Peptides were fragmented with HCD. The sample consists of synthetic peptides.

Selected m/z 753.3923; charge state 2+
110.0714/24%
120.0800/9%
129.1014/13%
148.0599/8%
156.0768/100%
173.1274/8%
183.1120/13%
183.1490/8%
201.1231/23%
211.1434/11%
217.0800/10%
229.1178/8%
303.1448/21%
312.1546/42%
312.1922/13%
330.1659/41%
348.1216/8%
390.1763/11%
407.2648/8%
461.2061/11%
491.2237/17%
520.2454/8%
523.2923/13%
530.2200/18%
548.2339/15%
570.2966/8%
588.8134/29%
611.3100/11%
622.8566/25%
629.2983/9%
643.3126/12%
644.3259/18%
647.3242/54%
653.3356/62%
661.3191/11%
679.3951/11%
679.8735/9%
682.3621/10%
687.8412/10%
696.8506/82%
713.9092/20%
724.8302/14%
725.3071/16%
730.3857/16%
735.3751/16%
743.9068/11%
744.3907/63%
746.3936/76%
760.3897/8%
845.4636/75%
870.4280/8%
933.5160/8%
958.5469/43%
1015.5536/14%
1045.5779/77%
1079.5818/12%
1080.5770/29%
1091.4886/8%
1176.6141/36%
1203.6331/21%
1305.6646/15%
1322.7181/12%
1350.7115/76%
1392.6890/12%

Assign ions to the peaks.
156.0768: y1, 303.1448: y2, 390.1763: y3, 491.2237: y4, 647.3242: y5, 746.3936: y6, 845.4636: y7, 958.5469: y8, 1045.5779: y9, 523.2923: y9 2+, 1176.6141: y10, 588.8134: y10 2+, 1305.6646: y11, 653.3356: y11 2+, 1392.6890: y12, 696.8506: y12 2+, 201.1231: b2, 330.1659: b3, 461.2061: b4, 548.2339: b5, 661.3191: b6, 760.3897: b7, 1015.5536: b9, 1203.6331: b11, 1350.7115: b12, 644.3259: y11-H2O 2+, 687.8412: y12-H2O 2+, 183.1120: b2-H2O, 312.1546: b3-H2O, 643.3126: b6-H2O, 173.1274: a2, 520.2454: a5, 1322.7181: a12, 744.3907: prec-H2O 2+, 217.0800: internal SE, 348.1216: internal SEM, 110.0714: imm H, 120.0800: imm F

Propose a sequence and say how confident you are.
ISEMSLVVRTSFH
Chance of being right: 0.99
Other candidates: n/a